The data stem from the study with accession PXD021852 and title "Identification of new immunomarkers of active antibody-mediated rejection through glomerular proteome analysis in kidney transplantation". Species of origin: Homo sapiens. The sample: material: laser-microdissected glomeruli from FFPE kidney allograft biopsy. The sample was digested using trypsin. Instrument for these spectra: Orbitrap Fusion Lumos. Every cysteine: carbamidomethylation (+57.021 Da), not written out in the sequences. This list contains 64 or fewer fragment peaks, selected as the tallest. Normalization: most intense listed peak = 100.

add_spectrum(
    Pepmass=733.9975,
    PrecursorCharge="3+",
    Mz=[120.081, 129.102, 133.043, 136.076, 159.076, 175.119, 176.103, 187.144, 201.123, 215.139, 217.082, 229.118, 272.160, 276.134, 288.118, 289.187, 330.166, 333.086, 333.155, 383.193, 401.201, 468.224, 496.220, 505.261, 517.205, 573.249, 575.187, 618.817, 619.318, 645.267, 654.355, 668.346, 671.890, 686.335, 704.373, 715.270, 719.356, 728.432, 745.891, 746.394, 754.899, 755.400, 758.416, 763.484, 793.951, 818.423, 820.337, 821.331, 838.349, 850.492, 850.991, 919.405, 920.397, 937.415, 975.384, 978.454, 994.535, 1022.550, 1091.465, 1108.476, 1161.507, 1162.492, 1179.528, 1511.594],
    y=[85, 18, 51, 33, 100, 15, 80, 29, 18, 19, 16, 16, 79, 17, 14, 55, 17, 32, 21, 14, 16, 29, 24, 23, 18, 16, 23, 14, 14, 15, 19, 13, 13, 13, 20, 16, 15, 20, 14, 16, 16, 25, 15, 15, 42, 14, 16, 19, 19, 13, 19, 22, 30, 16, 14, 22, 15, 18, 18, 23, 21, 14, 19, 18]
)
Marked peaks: 176.103 -> y1 +R(+0.98), 289.187 -> y2 +I, 505.261 -> y4 +SE, 276.134 -> b3 +GAF, 333.155 -> b4 +G, 496.220 -> b5 +Y, 838.349 -> b10, 937.415 -> b11 +V, 1108.476 -> b14 +GGG, 1179.528 -> b15 +A, 1511.594 -> b18 +CGD, 159.076 -> y1-17, 272.160 -> y2-17, 401.201 -> y3-17, 820.337 -> b10-18, 919.405 -> b11-18, 920.397 -> b11-17, 1161.507 -> b15-18, 1162.492 -> b15-17, 468.224 -> a5, 201.123 -> internal-DL-28, 217.082 -> internal-SE, 229.118 -> internal-DL, 288.118 -> internal-ASE, 330.166 -> internal-SEI, 333.086 -> internal-CGD, 120.081 -> imm F, 133.043 -> imm C(cam), 136.076 -> imm Y
Proposed sequence: GAFGYGNGGGVGGGACGDLASEIR(+0.98)
Match confidence: low
Alternative assignments: none
Observed mass: 2198.971 Da